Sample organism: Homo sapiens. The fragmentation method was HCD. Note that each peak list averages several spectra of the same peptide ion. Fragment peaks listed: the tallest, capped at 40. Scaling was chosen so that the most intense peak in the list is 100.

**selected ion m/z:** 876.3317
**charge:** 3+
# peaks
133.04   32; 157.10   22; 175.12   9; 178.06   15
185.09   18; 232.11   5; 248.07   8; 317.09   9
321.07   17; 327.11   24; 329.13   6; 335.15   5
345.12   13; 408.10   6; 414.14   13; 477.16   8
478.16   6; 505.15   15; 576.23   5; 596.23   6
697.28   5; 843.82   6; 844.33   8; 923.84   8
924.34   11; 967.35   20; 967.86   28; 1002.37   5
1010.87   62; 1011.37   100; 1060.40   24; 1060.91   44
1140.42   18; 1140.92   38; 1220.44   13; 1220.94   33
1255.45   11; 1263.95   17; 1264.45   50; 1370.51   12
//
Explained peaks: 175.12 y1 +R; 335.15 y2 +C[+57.0215]; 596.23 y4 +TC[+57.0215]; 697.28 y5 +T; 1370.51 y10; 843.82 y12(2+) +C[+57.0215]R; 923.84 y13(2+) +C[+57.0215]; 967.35 y14(2+) +S; 1010.87 y15(2+) +S; 1060.40 y16(2+) +V; 1140.42 y17(2+) +C[+57.0215]; 185.09 b2 +PS; 478.16 y3-NH3; 1255.45 y9-H2O; 1002.37 y15-NH3(2+); 157.10 a2; 408.10 internal SC[+57.0215]C[+57.0215]; 133.04 immonium C(cam); 844.33 y12(2+) isotope; 924.34 y13(2+) isotope; 967.86 y14(2+) isotope; 1011.37 y15(2+) isotope; 1060.91 y16(2+) isotope; 1140.92 y17(2+) isotope
Proposed peptide: PSYC[+57.0215]VSSC[+57.0215]C[+57.0215]RPQC[+57.0215]C[+57.0215]QTTC[+57.0215]C[+57.0215]R [0.99]
Mods: carbamidomethylation on C4, carbamidomethylation on C8, carbamidomethylation on C9, carbamidomethylation on C13, carbamidomethylation on C14, carbamidomethylation on C18 and carbamidomethylation on C19
Molecular formula: C98H159N35O36S7
Theoretical neutral mass: 2625.9732 Da
Share of listed intensity explained: 67%
Bond coverage: 12 of 19
From protein: Keratin-associated protein 4-4 (KRTAP4-4, Q9BYR3)
Position in protein: 123-142
Protein's organism: Homo sapiens
Residues whose order the peaks leave open: P1-S2, C9-R10, P11-Q15, T17-C18